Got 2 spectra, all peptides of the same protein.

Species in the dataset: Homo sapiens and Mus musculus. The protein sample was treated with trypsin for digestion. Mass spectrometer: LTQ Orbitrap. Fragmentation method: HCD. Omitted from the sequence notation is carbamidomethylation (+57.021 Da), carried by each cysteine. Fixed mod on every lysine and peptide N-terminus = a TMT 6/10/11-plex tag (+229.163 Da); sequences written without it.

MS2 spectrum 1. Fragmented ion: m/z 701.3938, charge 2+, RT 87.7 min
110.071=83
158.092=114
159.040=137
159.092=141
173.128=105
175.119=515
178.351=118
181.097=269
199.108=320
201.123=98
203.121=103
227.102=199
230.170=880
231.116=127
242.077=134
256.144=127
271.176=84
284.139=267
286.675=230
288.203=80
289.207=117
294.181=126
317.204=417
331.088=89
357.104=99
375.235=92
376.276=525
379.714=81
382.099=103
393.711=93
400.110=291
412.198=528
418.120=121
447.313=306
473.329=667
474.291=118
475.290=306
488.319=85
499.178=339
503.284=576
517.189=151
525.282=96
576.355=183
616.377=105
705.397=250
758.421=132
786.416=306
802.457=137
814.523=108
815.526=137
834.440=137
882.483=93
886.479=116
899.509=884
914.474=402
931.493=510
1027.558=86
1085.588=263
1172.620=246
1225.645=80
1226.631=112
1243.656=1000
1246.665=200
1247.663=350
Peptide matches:
1. SWPWQISLR 99%
Fragment ions: 158.092 = y1-17, 159.092 = imm W, 175.119 = y1, 230.170 = tag ion, 271.176 = y2-17, 288.203 = y2, 289.207 = a1, 317.204 = b1, 375.235 = y3, 412.198 = int(PWQ), 475.290 = a2, 488.319 = y4, 503.284 = b2, 525.282 = int(PWQI), 616.377 = y5, 758.421 = a4, 786.416 = b4, 802.457 = y6, 882.483 = y7-17, 886.479 = a5, 899.509 = y7, 914.474 = b5, 1027.558 = b6, 1085.588 = y8

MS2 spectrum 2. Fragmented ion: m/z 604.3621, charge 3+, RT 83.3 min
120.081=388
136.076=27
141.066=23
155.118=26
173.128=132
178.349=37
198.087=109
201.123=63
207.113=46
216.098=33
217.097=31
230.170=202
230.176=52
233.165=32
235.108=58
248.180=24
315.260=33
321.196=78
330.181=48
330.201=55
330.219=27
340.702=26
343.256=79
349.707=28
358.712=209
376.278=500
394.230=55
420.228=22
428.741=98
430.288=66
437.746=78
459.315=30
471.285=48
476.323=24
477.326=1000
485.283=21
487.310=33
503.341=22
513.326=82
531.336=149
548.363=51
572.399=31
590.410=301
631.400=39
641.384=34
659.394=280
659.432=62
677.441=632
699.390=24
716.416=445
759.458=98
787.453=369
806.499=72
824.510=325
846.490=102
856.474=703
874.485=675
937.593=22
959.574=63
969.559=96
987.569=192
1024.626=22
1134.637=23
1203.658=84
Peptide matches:
1. ISTQGASLFSLTK 99%
Fragment ions: 120.081 = imm F, 173.128 = int(SL-28), 198.087 = int(GAS-18), 201.123 = int(SL), 207.113 = int(FS-28), 216.098 = int(GAS), 217.097 = int(FS-18), 230.170 = tag ion, 235.108 = int(FS), 315.260 = a1, 330.219 = y4-18^2, 343.256 = b1, 376.278 = y1, 430.288 = b2, 459.315 = y2-18, 477.326 = y2, 503.341 = a3, 513.326 = b3-18, 531.336 = b3, 572.399 = y3-18, 590.410 = y3, 631.400 = a4, 641.384 = b4-18, 659.394 = b4, 659.432 = y4-18, 677.441 = y4, 699.390 = b5-17, 716.416 = b5, 759.458 = a6, 787.453 = b6, 806.499 = y5-18, 824.510 = y5, 846.490 = a7, 856.474 = b7-18, 874.485 = b7, 937.593 = y6, 959.574 = a8, 969.559 = b8-18, 987.569 = b8, 1024.626 = y7, 1134.637 = b9, 1203.658 = b10-18

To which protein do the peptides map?
Plasminogen (Plg, P20918, Mus musculus).

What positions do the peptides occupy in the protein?
ISTQGASLFSLTK (26-38), SWPWQISLR (592-600).

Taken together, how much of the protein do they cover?
The peptides include 22 of the 812 residues of the protein (3%).